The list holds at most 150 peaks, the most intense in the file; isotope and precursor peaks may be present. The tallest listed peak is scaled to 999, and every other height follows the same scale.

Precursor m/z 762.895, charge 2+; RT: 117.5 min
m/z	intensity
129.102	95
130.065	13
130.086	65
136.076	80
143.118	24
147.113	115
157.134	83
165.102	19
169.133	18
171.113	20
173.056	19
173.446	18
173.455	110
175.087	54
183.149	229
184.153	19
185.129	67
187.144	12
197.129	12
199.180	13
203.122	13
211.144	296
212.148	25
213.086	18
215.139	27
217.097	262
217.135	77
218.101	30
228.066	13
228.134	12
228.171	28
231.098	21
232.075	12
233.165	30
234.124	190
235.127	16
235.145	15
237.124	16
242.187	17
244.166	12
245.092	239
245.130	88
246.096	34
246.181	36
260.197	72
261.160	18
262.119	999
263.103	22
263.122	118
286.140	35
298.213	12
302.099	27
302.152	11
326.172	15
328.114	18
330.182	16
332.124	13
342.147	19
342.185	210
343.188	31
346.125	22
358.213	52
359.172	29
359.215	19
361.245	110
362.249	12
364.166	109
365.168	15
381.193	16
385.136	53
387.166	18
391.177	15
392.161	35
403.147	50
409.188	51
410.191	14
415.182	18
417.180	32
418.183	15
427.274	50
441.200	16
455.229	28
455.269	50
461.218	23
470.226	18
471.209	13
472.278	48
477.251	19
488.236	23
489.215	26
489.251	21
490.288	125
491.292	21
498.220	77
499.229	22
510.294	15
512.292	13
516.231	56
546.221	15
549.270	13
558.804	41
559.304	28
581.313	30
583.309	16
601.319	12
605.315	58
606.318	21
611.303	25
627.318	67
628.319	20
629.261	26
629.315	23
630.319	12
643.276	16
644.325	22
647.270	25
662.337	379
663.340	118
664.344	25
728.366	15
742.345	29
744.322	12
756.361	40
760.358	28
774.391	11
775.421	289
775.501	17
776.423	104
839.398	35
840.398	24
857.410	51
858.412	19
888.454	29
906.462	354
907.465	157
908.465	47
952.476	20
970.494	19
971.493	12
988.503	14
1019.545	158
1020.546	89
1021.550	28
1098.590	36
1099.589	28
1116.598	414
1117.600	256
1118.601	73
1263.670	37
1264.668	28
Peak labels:
| m/z | ion |
|---|---|
| 129.102 | y1-H2O |
| 130.086 | y1-NH3 |
| 143.118 | int IG-CO |
| 147.113 | y1 |
| 171.113 | int IG |
| 173.056 | int GD |
| 183.149 | int PL-CO |
| 184.153 | int PL-CO isotope |
| 187.144 | int TL-CO |
| 197.129 | int TL-H2O |
| 211.144 | int PL |
| 212.148 | int PL isotope |
| 213.086 | int ET-H2O |
| 215.139 | int TL |
| 217.135 | int FP-CO |
| 231.098 | int ET |
| 234.124 | a2 |
| 235.127 | a2 isotope |
| 242.187 | y2-H2O |
| 245.092 | b2-NH3 |
| 245.130 | int FP |
| 246.096 | b2-NH3 isotope |
| 260.197 | y2 |
| 262.119 | b2 |
| 263.122 | b2 isotope |
| 286.140 | int IGD |
| 302.099 | int GDE |
| 302.152 | int MIG |
| 328.114 | int DET-H2O |
| 342.185 | int PLM |
| 343.188 | int PLM isotope |
| 346.125 | int DET |
| 358.213 | int FPL |
| 359.172 | int NFP |
| 359.215 | int FPL isotope |
| 361.245 | y3 |
| 362.249 | y3 isotope |
| 381.193 | a3 |
| 391.177 | b3-H2O |
| 392.161 | b3-NH3 |
| 403.147 | int GDET |
| 409.188 | b3 |
| 410.191 | b3 isotope |
| 415.182 | int IGDE |
| 417.180 | int MIGD |
| 418.183 | int MIGD isotope |
| 455.269 | int PLMI |
| 472.278 | y4-H2O |
| 489.215 | b4-NH3 |
| 489.251 | int FPLM |
| 490.288 | y4 |
| 491.292 | y4 isotope |
| 512.292 | int PLMIG |
| 558.804 | y10++ |
| 559.304 | y10++ isotope |
| 601.319 | b5-H2O |
| 605.315 | y5 |
| 606.318 | y5 isotope |
| 627.318 | int PLMIGD |
| 628.319 | int PLMIGD isotope |
| 644.325 | y6-H2O |
| 662.337 | y6 |
| 663.340 | y6 isotope |
| 664.344 | y6 2nd isotope |
| 775.421 | y7 |
| 776.423 | y7 isotope |
| 888.454 | y8-H2O |
| 906.462 | y8 |
| 907.465 | y8 isotope |
| 908.465 | y8 2nd isotope |
| 1019.545 | y9 |
| 1020.546 | y9 isotope |
| 1021.550 | y9 2nd isotope |
| 1098.590 | y10-H2O |
| 1099.589 | y10-H2O isotope |
| 1116.598 | y10 |
| 1117.600 | y10 isotope |
| 1118.601 | y10 2nd isotope |
| 1263.670 | y11 |
| 1264.668 | y11 isotope |
Proposed peptide: FNFPLMIGDETLK
Match confidence: confident
Chemical formula: C71H109N15O20S; Monoisotopic mass: 1523.7694 Da; Cleavages seen: 11 of 12; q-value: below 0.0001; Protein match: Cobalt-precorrin-2 C(20)-methyltransferase (cobI, D5RA02); Location: 137-149; Species: Fusobacterium nucleatum

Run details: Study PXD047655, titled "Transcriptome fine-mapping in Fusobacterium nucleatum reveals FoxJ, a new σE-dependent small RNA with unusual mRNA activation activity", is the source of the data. Organism of origin: Fusobacterium nucleatum subsp. nucleatum ATCC 23726. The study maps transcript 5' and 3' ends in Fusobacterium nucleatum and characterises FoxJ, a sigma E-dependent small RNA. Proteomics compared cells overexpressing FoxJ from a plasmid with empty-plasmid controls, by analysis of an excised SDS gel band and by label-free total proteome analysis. The sample: strain: ATCC 23726; material: cells; genome: NZ_CP028109.1. Enzyme: trypsin. For these measurements the instrument was Orbitrap Fusion and fragmentation was done by HCD.